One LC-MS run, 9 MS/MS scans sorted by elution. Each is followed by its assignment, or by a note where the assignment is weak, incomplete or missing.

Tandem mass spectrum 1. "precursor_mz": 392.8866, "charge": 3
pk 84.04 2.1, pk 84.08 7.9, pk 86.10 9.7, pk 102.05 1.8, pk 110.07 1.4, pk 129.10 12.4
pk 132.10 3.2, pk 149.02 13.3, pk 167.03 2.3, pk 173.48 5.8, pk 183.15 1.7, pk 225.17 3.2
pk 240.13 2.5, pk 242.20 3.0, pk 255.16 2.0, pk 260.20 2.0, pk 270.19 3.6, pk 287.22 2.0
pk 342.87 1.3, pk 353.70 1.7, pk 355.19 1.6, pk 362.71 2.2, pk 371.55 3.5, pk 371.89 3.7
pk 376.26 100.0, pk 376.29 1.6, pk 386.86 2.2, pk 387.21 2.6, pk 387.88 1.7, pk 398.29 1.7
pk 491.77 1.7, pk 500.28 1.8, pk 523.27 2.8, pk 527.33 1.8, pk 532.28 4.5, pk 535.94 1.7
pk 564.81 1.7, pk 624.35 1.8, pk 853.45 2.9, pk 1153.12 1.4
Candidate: RLKENM[Oxidation]EKL
How sure: probable, 85%
Alternatives: n/a
Chemical formula: C49H89N15O16S; Precursor mass error: +4.0 ppm; Share of listed intensity explained: 25%
Fragment matches:
- imm L/I, 86.10
- imm K-NH3, 84.08
- precursor-CH4SO 3+ isotope, 371.89
- b2, 270.19
- precursor-CH4SO 3+, 371.55
- y1, 132.10
- a2, 242.20
- b7-CH4SO, 853.45
- b8 2+, 523.27
- precursor-NH3 3+, 387.21
- imm E-H2O, 84.04
- y2, 260.20
- b4-H2O 2+, 255.16
- b4, 527.33
- imm E, 102.05
- b5-NH3, 624.35
- b3, 398.29

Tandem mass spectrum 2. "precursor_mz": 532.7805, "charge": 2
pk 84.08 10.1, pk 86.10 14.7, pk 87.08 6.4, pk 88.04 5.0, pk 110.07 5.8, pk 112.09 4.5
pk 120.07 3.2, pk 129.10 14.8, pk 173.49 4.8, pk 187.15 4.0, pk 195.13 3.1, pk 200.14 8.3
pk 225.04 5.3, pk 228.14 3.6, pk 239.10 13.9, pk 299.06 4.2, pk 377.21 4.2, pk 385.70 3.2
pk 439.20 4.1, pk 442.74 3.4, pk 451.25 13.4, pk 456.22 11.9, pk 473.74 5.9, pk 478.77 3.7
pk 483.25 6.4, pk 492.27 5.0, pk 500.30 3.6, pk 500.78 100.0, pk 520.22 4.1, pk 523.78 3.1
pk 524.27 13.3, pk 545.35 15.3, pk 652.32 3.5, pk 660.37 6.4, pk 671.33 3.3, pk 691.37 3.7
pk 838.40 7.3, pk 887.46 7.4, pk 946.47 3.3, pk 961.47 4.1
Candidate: RM[Oxidation]TDGRTLV
How sure: possible, 50%
Alternatives: n/a
Fragment matches:
- y5, 545.35
- imm L/I, 86.10
- precursor-NH3 2+, 524.27
- b4-CH4SO, 456.22
- y6, 660.37
- imm D, 88.04
- imm R-NH3, 112.09
- b4, 520.22
- precursor-H2O 2+, 523.78

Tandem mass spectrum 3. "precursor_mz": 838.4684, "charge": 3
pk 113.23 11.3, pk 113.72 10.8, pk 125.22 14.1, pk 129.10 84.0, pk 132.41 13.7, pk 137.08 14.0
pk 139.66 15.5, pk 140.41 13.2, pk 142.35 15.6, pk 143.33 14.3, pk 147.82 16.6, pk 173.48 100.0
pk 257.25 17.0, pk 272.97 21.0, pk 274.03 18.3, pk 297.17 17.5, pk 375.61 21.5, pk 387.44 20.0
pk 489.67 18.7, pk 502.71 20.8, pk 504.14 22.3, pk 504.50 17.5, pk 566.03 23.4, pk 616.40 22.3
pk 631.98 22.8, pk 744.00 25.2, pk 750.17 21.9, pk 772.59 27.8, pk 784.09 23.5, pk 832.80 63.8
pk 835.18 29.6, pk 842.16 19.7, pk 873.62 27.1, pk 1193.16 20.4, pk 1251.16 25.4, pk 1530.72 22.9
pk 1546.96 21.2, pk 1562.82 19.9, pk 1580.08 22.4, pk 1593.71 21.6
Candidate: unassigned

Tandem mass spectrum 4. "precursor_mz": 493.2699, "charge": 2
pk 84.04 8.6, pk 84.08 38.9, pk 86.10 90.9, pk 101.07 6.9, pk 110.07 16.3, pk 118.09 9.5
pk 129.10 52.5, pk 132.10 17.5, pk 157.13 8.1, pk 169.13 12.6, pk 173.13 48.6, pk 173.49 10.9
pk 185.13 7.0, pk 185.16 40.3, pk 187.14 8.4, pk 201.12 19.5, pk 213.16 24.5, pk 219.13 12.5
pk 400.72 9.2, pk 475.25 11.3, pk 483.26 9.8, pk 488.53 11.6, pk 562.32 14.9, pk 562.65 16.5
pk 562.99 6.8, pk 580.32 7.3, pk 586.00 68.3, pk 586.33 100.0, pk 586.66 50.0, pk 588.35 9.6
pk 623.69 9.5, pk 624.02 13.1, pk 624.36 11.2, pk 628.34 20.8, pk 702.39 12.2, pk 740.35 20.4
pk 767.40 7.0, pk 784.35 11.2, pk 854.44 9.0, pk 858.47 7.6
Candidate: no confident match

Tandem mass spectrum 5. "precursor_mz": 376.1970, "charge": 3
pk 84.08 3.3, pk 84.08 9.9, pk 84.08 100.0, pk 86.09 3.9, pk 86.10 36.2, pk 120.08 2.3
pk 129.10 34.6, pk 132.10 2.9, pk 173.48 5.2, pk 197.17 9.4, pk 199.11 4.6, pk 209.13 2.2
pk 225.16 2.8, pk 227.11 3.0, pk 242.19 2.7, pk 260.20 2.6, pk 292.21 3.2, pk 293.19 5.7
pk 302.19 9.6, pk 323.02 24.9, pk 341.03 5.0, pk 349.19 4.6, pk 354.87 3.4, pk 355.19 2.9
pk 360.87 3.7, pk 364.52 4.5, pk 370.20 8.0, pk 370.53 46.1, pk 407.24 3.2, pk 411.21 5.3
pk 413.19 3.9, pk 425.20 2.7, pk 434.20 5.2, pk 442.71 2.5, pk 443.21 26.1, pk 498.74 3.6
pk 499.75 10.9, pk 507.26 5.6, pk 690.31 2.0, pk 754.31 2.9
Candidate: unknown

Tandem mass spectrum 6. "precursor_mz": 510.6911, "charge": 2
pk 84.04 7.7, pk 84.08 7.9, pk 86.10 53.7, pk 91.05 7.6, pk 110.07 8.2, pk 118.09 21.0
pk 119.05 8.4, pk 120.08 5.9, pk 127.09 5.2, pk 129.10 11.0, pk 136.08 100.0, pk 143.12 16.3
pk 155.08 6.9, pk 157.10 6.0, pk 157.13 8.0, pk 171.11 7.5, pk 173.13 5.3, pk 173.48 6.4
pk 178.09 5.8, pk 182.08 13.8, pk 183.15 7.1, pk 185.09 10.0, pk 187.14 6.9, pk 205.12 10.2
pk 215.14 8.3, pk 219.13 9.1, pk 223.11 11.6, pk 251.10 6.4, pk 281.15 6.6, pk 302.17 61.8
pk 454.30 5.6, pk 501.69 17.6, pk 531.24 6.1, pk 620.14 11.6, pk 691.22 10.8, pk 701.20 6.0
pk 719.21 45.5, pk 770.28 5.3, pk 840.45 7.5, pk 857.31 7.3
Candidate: no peptide assigned

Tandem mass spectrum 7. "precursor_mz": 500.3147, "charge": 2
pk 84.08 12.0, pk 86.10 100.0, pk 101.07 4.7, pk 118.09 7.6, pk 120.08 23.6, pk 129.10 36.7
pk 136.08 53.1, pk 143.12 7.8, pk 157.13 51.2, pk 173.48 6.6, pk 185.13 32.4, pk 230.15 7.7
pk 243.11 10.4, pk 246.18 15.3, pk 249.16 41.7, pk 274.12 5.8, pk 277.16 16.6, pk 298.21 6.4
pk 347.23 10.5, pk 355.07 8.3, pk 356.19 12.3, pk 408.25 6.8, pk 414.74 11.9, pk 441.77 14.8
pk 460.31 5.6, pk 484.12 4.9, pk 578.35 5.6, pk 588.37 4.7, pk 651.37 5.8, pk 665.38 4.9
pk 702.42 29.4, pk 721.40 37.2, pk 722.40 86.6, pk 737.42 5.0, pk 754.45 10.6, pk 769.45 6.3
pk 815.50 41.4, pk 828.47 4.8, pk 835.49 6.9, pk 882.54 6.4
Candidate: LALLQNTKV
How sure: likely, 80%
Alternatives: n/a
Fragment matches:
- imm L/I, 86.10
- a2, 157.13
- y7, 815.50
- b2, 185.13
- y6, 702.42
- y2, 246.18
- b8 2+, 441.77
- internal LQN, 356.19
- imm K-NH3, 84.08
- b7, 754.45
- y3, 347.23
- internal QN, 243.11
- internal TK, 230.15
- y1, 118.09
- y7 2+, 408.25
- b3, 298.21
- b8, 882.54
- b7-NH3, 737.42
- imm Q, 101.07

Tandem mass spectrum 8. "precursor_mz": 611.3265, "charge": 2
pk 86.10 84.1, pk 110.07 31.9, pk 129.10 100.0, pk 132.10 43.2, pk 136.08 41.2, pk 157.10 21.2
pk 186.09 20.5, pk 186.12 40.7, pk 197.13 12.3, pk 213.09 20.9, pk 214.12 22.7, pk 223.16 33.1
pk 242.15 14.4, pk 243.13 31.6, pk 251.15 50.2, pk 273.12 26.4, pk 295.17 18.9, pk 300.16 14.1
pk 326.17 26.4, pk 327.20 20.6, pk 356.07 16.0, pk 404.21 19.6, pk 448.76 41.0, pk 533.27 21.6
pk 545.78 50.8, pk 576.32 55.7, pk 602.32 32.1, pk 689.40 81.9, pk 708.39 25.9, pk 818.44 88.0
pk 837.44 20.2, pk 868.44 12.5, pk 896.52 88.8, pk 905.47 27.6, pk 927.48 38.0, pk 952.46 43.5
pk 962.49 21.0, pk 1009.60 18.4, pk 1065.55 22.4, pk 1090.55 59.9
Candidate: HLPDLIESGQL
How sure: probable, 95%
Alternatives: n/a
Chemical formula: C54H88N14O18; Precursor mass error: -1.4 ppm; Share of listed intensity explained: 57%
Fragment matches:
- b7, 818.44
- imm L/I, 86.10
- b6, 689.40
- b10, 1090.55
- b5, 576.32
- b10 2+, 545.78
- b2, 251.15
- y1, 132.10
- a2, 223.16
- precursor-H2O 2+, 602.32
- imm H, 110.07
- y2-NH3, 243.13
- b8, 905.47
- internal LPD, 326.17
- internal SGQ, 273.12
- b9, 962.49
- internal PD, 213.09
- internal GQ, 186.09
- y4, 404.21
- y2-H2O, 242.15
- y3-NH3, 300.16

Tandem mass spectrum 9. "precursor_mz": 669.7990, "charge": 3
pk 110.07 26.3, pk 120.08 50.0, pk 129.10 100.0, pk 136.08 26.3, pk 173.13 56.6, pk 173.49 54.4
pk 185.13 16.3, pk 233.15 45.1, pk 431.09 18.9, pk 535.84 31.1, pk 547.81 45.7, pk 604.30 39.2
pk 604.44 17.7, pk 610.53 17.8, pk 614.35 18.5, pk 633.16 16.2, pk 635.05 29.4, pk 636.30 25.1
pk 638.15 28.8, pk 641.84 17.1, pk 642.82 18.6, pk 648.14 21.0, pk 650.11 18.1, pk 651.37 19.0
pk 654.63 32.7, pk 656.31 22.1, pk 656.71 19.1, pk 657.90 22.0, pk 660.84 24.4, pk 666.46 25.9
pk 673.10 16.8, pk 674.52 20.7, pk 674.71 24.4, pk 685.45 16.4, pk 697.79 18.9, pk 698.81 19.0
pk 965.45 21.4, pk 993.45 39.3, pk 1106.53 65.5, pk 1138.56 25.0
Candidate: not identified

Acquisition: Sample source (organism): Homo sapiens. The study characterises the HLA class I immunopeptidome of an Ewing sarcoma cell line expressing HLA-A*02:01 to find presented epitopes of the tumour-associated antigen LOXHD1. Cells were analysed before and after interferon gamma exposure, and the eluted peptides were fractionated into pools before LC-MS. The sample: run type: fraction series; strain: SK-N-MC expressing HLA-A*02:01; material: cells; health: Ewing sarcoma; treatment: interferon gamma; dose: 100 IU/mL; time: 24 h; extract: HLA class I peptides (bb7.2 immunoprecipitation); fraction: 4. Was there a digestion step? No, the peptides were measured without protease treatment. Run on Orbitrap Fusion, fragmented with HCD.